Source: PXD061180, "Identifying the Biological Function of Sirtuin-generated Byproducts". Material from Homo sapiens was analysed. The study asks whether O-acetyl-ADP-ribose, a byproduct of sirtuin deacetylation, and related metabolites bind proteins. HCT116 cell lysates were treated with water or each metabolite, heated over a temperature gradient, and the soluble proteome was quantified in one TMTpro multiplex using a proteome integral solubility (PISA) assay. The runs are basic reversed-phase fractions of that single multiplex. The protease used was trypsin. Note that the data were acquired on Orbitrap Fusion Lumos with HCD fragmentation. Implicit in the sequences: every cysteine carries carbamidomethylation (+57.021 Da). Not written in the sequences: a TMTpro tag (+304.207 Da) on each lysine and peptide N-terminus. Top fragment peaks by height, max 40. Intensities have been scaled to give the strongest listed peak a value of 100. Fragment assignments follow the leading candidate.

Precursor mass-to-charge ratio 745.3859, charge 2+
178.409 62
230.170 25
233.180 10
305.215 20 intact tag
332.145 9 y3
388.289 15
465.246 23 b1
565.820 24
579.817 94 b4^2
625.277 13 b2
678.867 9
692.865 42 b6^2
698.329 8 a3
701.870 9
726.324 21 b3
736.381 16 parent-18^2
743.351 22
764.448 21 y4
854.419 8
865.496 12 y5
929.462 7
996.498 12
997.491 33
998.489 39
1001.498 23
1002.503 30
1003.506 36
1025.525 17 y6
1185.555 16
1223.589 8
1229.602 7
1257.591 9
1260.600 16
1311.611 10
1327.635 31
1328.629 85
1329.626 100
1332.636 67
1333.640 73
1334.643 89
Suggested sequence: CCTKPES
Confidence in the match: 0.95
Calculated mass: 1488.7562 Da; Matched intensity: 25%; Bond coverage: 5 of 6; Protein's organism: Bos taurus; Measured neutral mass: 1488.757 Da; Order not shown by the fragments: P5-E6